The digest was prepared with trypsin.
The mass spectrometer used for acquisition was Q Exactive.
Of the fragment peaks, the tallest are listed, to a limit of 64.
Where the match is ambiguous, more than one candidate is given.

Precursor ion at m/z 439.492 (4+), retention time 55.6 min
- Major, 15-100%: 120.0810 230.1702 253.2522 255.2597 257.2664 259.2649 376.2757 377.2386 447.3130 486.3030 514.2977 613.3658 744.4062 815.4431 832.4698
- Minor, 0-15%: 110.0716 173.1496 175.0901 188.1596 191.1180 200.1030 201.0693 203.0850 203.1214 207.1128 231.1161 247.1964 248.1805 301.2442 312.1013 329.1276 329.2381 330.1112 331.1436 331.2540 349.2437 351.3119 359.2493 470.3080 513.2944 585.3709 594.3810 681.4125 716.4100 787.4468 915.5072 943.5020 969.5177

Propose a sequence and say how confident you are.
[TMT6plex]-FHVMAQMSFAK[TMT6plex] [firm, 99%]

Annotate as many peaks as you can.
y1 (376.2757) | y2 (447.3130) | y3 (594.3810) | y4 (681.4125) | b1 (377.2386) | b2 (514.2977) | b3 (613.3658) | b4 (744.4062) | b5 (815.4431) | b6 (943.5020) | y1-NH3 (359.2493) | a1 (349.2437) | a2 (486.3030) | a3 (585.3709) | a4 (716.4100) | a5 (787.4468) | a6 (915.5072) | internal MA-CO (175.0901) | internal AQ (200.1030) | internal MA (203.0850) | internal VM-CO (203.1214) | internal VM (231.1161) | internal MAQ (331.1436) | H immonium (110.0716) | F immonium (120.0810) | whole tag (230.1702)

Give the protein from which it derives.
Cupin type-1 domain-containing protein (KIW84_024656, A0A9D5BCZ9, Pisum sativum), residues 341 to 351.